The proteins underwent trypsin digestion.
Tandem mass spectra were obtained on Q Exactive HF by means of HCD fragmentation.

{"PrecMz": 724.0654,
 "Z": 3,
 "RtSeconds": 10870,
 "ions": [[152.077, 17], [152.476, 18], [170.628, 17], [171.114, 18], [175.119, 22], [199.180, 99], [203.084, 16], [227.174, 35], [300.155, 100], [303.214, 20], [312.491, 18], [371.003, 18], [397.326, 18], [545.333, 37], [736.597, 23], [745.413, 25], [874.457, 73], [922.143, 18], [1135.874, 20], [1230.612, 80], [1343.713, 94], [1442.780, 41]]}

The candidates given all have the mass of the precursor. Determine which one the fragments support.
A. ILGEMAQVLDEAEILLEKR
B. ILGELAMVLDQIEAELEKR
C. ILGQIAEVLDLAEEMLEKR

ILGELAMVLDQIEAELEKR, listed as B. The b and y ion matches total 4 for A, 9 for B and 4 for C.

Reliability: firm
Interpreted peaks: LGE internal at 300.155, a2 at 199.180, y11 at 1343.713, y10 at 1230.612, y7 at 874.457, y12 at 1442.780, y4 at 545.333, b2 at 227.174, y6 at 745.413, y1 at 175.119, y2 at 303.214, AM internal at 203.084